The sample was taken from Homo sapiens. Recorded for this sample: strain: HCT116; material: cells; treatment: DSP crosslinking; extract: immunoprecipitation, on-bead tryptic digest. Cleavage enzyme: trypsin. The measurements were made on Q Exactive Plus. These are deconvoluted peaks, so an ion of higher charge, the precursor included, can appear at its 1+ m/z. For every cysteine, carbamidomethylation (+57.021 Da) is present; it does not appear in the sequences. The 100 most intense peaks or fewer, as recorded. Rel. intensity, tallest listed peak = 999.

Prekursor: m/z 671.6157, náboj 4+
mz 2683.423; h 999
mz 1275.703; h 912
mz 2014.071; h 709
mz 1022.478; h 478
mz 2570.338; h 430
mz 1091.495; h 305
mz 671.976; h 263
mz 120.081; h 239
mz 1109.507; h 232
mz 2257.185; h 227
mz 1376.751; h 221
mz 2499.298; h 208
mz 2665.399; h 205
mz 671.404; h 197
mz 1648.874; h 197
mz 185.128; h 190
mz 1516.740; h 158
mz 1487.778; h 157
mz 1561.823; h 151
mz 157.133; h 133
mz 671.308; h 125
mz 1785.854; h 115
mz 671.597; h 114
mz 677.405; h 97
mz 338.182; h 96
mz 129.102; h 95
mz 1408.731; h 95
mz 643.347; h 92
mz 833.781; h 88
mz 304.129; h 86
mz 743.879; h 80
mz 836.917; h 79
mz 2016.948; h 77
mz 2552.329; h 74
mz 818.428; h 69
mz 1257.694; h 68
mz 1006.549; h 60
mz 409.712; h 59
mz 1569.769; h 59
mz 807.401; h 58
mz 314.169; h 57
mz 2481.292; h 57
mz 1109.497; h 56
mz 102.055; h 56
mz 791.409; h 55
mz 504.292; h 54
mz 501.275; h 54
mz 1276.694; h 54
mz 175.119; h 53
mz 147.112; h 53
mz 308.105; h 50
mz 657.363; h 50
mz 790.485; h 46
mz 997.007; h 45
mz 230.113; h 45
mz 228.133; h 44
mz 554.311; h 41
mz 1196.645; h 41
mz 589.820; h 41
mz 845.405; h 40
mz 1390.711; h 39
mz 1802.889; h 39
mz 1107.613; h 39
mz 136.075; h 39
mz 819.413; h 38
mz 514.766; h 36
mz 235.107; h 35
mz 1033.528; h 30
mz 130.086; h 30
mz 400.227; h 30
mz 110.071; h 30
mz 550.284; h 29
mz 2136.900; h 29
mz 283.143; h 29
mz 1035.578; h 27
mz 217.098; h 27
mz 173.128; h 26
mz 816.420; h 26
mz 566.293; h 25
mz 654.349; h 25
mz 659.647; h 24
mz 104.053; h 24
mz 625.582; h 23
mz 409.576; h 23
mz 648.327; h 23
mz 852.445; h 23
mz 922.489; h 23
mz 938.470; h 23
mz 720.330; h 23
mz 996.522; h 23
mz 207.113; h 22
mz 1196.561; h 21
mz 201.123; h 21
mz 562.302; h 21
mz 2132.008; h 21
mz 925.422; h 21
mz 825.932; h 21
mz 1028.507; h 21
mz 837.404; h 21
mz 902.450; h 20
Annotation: 102.055 is immonium E, 110.071 is immonium H, 120.081 is immonium F, 129.102 is y1-H2O, 130.086 is y1-NH3, 147.112 is y1, 157.133 is a2, 173.128 is internal LS-CO, 185.128 is b2, 201.123 is internal LS, 228.133 is internal LN, 230.113 is internal QT, 314.169 is b3, 550.284 is y15+++, 554.311 is y9++, 589.820 is y10++, 625.582 is y22++++, 654.349 is b12++, 677.405 is y5, 790.485 is y6, 816.420 is y15-NH3++, 833.781 is y22+++, 922.489 is b8, 938.470 is b18-H2O++, 996.522 is y18++, 1006.549 is y8, 1035.578 is b9, 1107.613 is y9, 1257.694 is y11-H2O, 1275.703 is y11, 1376.751 is y12, 1390.711 is b13-H2O, 1408.731 is b13, 1487.778 is b14-H2O, 1561.823 is y14, 1648.874 is y15, 2257.185 is y20, 2481.292 is y22-H2O, 2499.298 is y22, 2552.329 is y23-H2O, 2570.338 is y23, 2683.423 is prec
Potential peptides:
  IAEIHKTELSGQTPATSELNFLRK: 99%
Mass error: -0.1 ppm | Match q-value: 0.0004 | Precursor neutral mass: 2682.434 Da